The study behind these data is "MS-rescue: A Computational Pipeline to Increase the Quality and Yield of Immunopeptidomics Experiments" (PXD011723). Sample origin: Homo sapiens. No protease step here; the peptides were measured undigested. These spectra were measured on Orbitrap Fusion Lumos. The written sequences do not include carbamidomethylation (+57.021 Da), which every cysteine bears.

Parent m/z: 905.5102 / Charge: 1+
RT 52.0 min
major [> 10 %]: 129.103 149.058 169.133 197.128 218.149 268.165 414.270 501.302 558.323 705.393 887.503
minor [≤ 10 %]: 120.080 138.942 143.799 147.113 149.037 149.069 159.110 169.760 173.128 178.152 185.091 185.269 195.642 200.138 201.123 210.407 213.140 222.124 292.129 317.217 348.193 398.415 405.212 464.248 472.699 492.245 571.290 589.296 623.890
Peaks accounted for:
147.11  y_1 +K
218.15  y_2 +A
317.22  y_3 +V
414.27  y_4 +P
501.30  y_5 +S
558.32  y_6 +G
705.39  y_7 +F
201.12  b_2 +SL
348.19  b_3 +F
405.21  b_4 +G
492.25  b_5 +S
589.30  b_6 +P
129.10  y_1-H2O
200.14  y_2-H2O
571.29  b_6-H2O
173.13  a_2
464.25  a_5
887.50  precursor-H2O
169.13  int PV-CO
185.09  int SP
197.13  int PV
268.17  int PVA
292.13  int FGS
120.08  Imm-F
Interpretation: SLFGSPVAK 99%
Error: +1.2 ppm
Bonds covered: 7 of 8
Taxon: Homo sapiens